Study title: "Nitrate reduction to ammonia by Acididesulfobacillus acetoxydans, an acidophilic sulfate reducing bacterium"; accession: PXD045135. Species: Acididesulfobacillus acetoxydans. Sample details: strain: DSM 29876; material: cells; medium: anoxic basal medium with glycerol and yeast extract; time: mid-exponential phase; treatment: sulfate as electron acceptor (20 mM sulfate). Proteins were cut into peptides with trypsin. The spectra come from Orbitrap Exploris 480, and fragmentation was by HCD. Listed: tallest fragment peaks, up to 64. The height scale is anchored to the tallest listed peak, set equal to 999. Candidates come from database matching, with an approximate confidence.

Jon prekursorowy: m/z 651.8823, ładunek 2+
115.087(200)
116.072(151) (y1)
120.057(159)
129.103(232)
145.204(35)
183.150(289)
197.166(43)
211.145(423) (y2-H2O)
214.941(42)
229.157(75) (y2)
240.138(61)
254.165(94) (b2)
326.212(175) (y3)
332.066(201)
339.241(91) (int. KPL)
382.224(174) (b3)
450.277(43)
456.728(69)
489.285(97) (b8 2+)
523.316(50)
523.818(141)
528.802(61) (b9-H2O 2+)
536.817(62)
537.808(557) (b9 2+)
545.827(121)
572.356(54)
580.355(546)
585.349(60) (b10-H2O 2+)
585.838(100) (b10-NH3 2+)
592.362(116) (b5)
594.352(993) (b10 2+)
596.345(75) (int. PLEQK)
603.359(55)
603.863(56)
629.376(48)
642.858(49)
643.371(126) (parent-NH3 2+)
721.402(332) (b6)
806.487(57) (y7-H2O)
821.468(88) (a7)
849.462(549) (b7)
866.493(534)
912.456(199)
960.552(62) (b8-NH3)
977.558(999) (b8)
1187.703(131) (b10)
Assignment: RPQPLEQKPLP, probability 98%
Modified residues: none
Calculated mass: 1301.7456 Da
Share of listed intensity explained: 63%
Bonds covered: 8 of 10
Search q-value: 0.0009
Precursor neutral mass: 1301.750 Da